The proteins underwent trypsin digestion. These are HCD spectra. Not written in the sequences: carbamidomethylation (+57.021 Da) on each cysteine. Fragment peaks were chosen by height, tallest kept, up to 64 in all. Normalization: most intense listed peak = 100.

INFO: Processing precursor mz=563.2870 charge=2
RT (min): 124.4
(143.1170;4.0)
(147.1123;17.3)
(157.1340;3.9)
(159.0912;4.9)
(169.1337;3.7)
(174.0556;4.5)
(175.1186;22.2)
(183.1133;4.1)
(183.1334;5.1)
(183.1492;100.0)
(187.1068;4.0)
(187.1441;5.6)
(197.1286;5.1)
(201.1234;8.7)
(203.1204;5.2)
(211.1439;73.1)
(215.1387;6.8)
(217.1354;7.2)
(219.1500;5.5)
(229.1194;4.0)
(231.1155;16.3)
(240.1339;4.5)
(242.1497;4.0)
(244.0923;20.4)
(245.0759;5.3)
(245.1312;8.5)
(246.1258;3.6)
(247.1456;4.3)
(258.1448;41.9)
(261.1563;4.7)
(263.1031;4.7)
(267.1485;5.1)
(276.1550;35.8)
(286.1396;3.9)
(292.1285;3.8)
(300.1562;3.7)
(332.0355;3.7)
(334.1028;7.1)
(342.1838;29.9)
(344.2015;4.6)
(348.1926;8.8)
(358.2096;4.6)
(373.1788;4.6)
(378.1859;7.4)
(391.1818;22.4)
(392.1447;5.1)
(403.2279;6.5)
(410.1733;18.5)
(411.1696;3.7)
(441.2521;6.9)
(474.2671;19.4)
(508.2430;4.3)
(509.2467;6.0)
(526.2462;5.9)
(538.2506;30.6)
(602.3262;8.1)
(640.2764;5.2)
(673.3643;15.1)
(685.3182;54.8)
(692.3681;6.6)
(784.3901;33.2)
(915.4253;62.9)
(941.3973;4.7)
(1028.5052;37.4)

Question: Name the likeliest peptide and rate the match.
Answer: PLMVFFDEK
Match probability: 0.99

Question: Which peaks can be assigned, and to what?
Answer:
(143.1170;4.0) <?>
(147.1123;17.3) <y1>
(157.1340;3.9) <?>
(159.0912;4.9) <?>
(169.1337;3.7) <?>
(174.0556;4.5) <?>
(175.1186;22.2) <?>
(183.1133;4.1) <?>
(183.1334;5.1) <?>
(183.1492;100.0) <a2>
(187.1068;4.0) <?>
(187.1441;5.6) <?>
(197.1286;5.1) <?>
(201.1234;8.7) <?>
(203.1204;5.2) <internal MV-CO>
(211.1439;73.1) <b2>
(215.1387;6.8) <?>
(217.1354;7.2) <internal LM-CO>
(219.1500;5.5) <internal VF-CO>
(229.1194;4.0) <?>
(231.1155;16.3) <internal MV>
(240.1339;4.5) <?>
(242.1497;4.0) <?>
(244.0923;20.4) <?>
(245.0759;5.3) <internal DE>
(245.1312;8.5) <internal LM>
(246.1258;3.6) <?>
(247.1456;4.3) <internal VF>
(258.1448;41.9) <y2-H2O>
(261.1563;4.7) <?>
(263.1031;4.7) <internal FD>
(267.1485;5.1) <?>
(276.1550;35.8) <y2>
(286.1396;3.9) <?>
(292.1285;3.8) <?>
(300.1562;3.7) <?>
(332.0355;3.7) <?>
(334.1028;7.1) <?>
(342.1838;29.9) <b3>
(344.2015;4.6) <internal LMV>
(348.1926;8.8) <?>
(358.2096;4.6) <?>
(373.1788;4.6) <?>
(378.1859;7.4) <internal MVF>
(391.1818;22.4) <y3>
(392.1447;5.1) <internal FDE>
(403.2279;6.5) <?>
(410.1733;18.5) <internal FFD>
(411.1696;3.7) <?>
(441.2521;6.9) <b4>
(474.2671;19.4) <?>
(508.2430;4.3) <?>
(509.2467;6.0) <?>
(526.2462;5.9) <?>
(538.2506;30.6) <y4>
(602.3262;8.1) <?>
(640.2764;5.2) <?>
(673.3643;15.1) <?>
(685.3182;54.8) <y5>
(692.3681;6.6) <?>
(784.3901;33.2) <y6>
(915.4253;62.9) <y7>
(941.3973;4.7) <?>
(1028.5052;37.4) <y8>